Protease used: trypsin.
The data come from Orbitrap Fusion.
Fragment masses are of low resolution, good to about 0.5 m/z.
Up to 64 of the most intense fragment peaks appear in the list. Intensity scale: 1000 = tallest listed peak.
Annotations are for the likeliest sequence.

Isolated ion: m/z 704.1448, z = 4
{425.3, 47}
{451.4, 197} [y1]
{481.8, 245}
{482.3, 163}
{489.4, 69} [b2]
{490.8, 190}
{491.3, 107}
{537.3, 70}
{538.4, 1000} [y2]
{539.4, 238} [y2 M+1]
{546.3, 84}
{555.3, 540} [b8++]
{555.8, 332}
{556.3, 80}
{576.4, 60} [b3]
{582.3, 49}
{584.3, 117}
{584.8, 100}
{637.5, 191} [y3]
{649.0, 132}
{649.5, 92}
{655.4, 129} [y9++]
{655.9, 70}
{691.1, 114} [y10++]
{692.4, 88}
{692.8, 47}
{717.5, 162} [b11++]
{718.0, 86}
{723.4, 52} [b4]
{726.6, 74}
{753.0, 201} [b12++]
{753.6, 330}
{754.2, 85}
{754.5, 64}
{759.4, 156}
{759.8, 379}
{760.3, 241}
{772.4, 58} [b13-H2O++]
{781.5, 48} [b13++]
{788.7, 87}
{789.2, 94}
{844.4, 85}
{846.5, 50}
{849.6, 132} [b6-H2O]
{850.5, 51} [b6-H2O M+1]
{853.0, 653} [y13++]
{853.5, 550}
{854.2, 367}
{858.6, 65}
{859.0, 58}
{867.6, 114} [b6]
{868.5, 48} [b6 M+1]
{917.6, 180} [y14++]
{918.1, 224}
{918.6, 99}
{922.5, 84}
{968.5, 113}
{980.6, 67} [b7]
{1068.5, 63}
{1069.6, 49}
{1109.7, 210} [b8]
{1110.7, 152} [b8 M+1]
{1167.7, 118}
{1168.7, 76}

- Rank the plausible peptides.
  (tmtpro)-ALSFGSLEPNLAGEMINQVSK(tmtpro)
Match probability: 90%

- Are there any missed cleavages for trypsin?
  Zero.

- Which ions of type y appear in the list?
  y1, y2, y3, y9, y10, y13 and y14.

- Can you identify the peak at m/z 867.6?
  You are looking at b6 at m/z 867.6, which corresponds to the first 6 residues (ALSFGS), charge 1+.

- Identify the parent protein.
  Adhesion G-protein coupled receptor G2 (EGK_20311, A0A8J8Y8Z3), residues 387 to 407.